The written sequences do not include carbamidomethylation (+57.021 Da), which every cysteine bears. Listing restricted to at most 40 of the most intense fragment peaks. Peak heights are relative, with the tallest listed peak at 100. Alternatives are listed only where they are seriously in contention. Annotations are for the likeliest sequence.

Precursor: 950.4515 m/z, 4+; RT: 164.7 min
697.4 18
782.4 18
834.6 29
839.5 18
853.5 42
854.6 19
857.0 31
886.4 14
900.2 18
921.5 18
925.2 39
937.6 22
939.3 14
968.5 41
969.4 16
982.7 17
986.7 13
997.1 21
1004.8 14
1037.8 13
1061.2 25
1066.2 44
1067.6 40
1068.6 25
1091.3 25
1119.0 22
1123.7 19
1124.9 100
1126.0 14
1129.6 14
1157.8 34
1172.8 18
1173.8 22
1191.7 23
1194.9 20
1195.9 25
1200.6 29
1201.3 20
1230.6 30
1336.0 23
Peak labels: 697.4 = y6; 853.5 = y8 +GV; 968.5 = y9 +D; 1067.6 = y10 +V; 1230.6 = y11 +Y; 839.5 = y14²⁺ +FNW; 1066.2 = y18²⁺; 1123.7 = y19²⁺ +D; 900.2 = y23³⁺; 1004.8 = y26³⁺ +VVD; 1037.8 = y27³⁺ +V; 1124.9 = y29³⁺ +TC; 1157.8 = y30³⁺ +V; 886.4 = b8; 834.6 = b15²⁺; 997.1 = b18²⁺ +PEV; 1061.2 = b19²⁺ +Q; 1191.7 = b21²⁺ +FN; 854.6 = y8 isotope; 969.4 = y9 isotope; 1068.6 = y10 isotope
Best hit: TPEVTCVVVDVSHEDPEVQFNWYVDGVEVHNAK selected as M+1 (prob. 85%)
Calculated mass: 3796.7679 Da | Intensity explained: 60% | Cleavages seen: 16 of 32 | Organism: Homo sapiens | Residues the ladder does not order: T1-E3, T5-C6, V9-D10, V11-E14, P16-V18, F20-N21, G26-V27, E28-K33

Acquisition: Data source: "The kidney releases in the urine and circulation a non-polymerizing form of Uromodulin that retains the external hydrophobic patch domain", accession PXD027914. The biological source of the sample is Homo sapiens. Conditions of this sample: method: Orbitrap Fusion Lumos, trypsin digest, CID. The digesting enzyme was trypsin. Fragmentation | CID. Fragments were measured at unit resolution, so match them within 0.5 m/z.